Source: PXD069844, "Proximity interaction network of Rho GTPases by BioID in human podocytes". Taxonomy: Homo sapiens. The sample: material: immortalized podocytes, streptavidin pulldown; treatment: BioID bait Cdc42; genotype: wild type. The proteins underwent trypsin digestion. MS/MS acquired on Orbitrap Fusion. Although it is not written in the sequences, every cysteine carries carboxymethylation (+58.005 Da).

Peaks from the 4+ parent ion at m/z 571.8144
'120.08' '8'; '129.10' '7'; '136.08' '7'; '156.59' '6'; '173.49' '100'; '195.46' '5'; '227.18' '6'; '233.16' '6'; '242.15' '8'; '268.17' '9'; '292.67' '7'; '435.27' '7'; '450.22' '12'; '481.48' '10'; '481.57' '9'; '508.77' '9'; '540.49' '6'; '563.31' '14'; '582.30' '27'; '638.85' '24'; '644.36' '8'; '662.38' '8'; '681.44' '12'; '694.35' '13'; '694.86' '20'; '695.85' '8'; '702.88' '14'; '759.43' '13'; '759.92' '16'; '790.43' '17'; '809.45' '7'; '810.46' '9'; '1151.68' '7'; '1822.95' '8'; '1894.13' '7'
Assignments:
m/z 582.30: y10 2+
m/z 638.85: y11 2+
m/z 563.31: b6-H2O
m/z 702.88: y12 2+
m/z 694.35: y12-NH3 2+
m/z 759.43: y13 2+
m/z 681.44: y6
m/z 508.77: y9 2+
m/z 268.17: int. PAV
m/z 120.08: imm. F
m/z 195.46: y5 3+
Possible sequences:
1. ELAPAVSVLQLFCSSPKPALR (fairly high, 90%)
Elemental formula: C103H170N26O30S
Error: -0.5 ppm
Matched intensity: 33%
Species: Homo sapiens
Observed mass: 2283.228 Da
Order not fixed by the main ion series: E1-V8, C13-S15, K17-R21